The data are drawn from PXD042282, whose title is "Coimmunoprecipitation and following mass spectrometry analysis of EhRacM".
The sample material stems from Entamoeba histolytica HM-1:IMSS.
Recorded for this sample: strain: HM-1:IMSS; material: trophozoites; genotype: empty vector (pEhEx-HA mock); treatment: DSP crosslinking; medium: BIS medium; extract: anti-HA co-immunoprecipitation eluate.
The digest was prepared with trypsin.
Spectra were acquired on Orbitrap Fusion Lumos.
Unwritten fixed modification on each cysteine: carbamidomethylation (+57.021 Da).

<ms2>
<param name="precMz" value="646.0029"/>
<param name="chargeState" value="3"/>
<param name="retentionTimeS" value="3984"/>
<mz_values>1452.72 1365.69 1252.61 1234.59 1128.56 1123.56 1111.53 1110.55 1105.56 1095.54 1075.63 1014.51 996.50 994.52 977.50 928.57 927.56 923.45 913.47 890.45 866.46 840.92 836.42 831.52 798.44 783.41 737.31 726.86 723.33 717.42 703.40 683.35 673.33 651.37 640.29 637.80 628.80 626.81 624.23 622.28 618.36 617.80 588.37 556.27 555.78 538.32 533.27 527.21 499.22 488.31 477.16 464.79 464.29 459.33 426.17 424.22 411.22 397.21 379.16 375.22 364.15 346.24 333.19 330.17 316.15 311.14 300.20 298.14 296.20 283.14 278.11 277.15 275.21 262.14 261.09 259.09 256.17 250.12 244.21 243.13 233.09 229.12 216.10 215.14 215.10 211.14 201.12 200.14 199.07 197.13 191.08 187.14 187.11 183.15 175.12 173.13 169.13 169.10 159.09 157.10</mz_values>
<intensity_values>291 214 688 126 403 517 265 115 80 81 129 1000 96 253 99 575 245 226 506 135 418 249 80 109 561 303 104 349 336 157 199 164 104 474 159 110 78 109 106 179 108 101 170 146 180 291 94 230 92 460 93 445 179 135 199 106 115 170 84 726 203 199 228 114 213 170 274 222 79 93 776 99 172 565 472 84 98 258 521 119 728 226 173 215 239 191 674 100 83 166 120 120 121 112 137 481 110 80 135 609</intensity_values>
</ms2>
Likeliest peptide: GVVDLSLEEQYDEIAKK
How sure: 99%
Chemical formula: C85H138N20O31
Calculated monoisotopic mass: 1934.9837 Da
Precursor error: +1.6 ppm
Backbone bonds with an ion: 14 of 16
Protein: Filopodin, putative (EHI_167130, C4LYB3)
Protein positions: 1098-1114
Organism: Entamoeba histolytica
Order not shown by the fragments: G1-V2
Peak labels:
- 1252.61: y10
- 157.10: b2
- 1123.56: y9
- 866.46: y7
- 726.86: y12²⁺
- 783.41: y13²⁺
- 1452.72: y12
- 994.52: y8
- 840.92: y14²⁺
- 298.14: DLS-H2O internal
- 1365.69: y11
- 316.15: DLS internal
- 346.24: y3
- 703.40: y6
- 275.21: y2
- 588.37: y5
- 683.35: y11²⁺
- 459.33: y4
- 890.45: y15²⁺
- 1234.59: y10-H2O
- 330.17: SLE internal
- 626.81: y10²⁺
- 617.80: y10-H2O²⁺
- 977.50: y8-NH3
- 256.17: b3
- 1105.56: y9-H2O
Looks chimeric with: YNTDFYILDK (2+, m/z 646.31): y2 262.14, b2 278.11, y3 375.22, b3 379.16, y4 488.31, y5 651.37, y6 798.44, y7 913.47, y8 1014.51, y9 1128.56